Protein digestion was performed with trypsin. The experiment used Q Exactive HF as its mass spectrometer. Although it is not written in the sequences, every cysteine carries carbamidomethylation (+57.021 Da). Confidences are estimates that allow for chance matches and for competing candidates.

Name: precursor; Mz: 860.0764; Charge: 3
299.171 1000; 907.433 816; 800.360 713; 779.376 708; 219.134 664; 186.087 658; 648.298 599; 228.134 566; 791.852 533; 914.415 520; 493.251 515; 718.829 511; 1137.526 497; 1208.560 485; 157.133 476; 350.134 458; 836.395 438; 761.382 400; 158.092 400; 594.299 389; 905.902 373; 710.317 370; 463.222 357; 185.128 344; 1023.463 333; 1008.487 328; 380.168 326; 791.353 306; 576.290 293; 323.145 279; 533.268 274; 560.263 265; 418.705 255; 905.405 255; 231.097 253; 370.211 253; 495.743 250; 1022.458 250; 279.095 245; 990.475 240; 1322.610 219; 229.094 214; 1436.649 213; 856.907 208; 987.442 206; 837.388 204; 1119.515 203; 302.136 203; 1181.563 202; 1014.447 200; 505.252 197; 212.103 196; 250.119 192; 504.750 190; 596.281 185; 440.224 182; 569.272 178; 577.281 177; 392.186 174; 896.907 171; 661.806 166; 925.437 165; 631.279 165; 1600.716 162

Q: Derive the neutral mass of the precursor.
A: 2577.207 Da. Working: subtract the proton mass 1.00728 from the m/z, then multiply by 3.

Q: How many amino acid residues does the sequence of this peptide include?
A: 25 amino acid residues.

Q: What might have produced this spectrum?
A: ANHGITGQGATEANNYIDYAINALS
Conf.: high, 99%

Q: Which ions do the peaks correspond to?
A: 157.133 AI-CO internal, 158.092 a2, 185.128 AI internal, 186.087 b2, 219.134 y2, 228.134 IN internal, 229.094 NN internal, 231.097 TE internal, 279.095 DY internal, 299.171 AIN internal, 302.136 ATE internal, 323.145 b3, 350.134 DYA internal, 380.168 b4, 418.705 b9^2, 463.222 IDYA internal, 493.251 b5, 495.743 b11-H2O^2, 504.750 b11^2, 505.252 b11^2 M+1, 560.263 b12-H2O^2, 569.272 b12^2, 576.290 b6-H2O, 577.281 b6-NH3, 594.299 b6, 596.281 b13-NH3^2, 661.806 b14^2, 710.317 b15-NH3^2, 718.829 b15^2, 779.376 b8, 791.353 b16-H2O^2, 791.852 b16-NH3^2, 800.360 b16^2, 836.395 b9, 856.907 b17^2, 905.405 b18-H2O^2, 905.902 b18-NH3^2, 907.433 b10, 914.415 b18^2, 987.442 b19-NH3^2, 990.475 b11-H2O, 1008.487 b11, 1022.458 b20-H2O^2, 1119.515 b12-H2O, 1137.526 b12, 1208.560 b13, 1322.610 b14, 1436.649 b15

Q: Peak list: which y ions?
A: y2.

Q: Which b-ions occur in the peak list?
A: b2, b3, b4, b5, b6, b8, b9, b10, b11, b12, b13, b14, b15, b16, b17 and b18.